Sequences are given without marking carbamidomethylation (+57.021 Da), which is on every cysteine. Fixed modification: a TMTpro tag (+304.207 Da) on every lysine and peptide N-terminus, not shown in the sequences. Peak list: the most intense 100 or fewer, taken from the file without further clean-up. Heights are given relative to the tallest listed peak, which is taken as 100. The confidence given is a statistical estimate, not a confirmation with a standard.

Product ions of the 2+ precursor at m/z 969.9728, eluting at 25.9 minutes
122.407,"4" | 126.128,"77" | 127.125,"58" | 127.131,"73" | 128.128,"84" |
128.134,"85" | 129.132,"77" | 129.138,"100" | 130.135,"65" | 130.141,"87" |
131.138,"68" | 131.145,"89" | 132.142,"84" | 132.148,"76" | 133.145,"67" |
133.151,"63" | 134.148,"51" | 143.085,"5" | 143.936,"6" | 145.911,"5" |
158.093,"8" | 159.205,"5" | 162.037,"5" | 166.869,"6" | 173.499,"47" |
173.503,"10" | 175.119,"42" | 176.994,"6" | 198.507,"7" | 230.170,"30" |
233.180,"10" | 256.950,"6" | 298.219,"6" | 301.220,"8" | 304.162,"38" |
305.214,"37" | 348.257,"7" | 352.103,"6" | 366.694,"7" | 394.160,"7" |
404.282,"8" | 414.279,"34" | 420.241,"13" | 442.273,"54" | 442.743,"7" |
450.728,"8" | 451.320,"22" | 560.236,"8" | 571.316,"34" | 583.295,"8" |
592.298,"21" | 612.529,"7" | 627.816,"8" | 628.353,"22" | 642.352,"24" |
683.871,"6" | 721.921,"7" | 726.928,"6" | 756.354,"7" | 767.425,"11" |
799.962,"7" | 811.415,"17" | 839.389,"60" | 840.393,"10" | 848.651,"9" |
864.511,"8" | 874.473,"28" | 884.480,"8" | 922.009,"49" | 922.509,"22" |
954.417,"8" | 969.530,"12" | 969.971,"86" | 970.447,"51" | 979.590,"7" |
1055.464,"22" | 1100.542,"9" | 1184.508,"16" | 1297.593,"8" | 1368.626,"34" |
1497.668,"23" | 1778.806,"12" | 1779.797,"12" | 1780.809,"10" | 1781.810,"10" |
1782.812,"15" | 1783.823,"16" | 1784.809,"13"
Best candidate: HEAIETDTAAYEER, 99%
Modifications: only the fixed ones
Error: +1.0 ppm
Matched intensity: 74%
Cleavages seen: 9 of 13
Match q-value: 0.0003
Measured neutral mass: 1937.931 Da
Ion assignments: 175.119 y1+, 304.162 y2+, 839.389 y7+, 954.417 y8+, 1055.464 y9+, 1184.508 y10+, 1297.593 y11+, 1368.626 y12+, 1497.668 y13+, 442.273 b1+, 571.316 b2+, 642.352 b3+, 884.480 b5+, 158.093 y1-NH3+, 592.298 b8-H2O++, 627.816 b9-H2O++, 414.279 a1+, 969.971 precursor++, 305.214 cleaved tag, 126.128 reporter, 127.125 reporter, 127.131 reporter, 128.128 reporter, 128.134 reporter, 129.132 reporter, 129.138 reporter, 130.135 reporter, 130.141 reporter, 131.138 reporter, 131.145 reporter, 132.142 reporter, 132.148 reporter, 133.145 reporter, 133.151 reporter, 134.148 reporter, 840.393 y7+ 13C

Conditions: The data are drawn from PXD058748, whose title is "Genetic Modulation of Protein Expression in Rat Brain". Species of origin: Rattus norvegicus. Sample details: material: whole brain. Enzymatic digestion was performed using trypsin. The peptide ions were fragmented by HCD; the mass spectrometer was Orbitrap Fusion.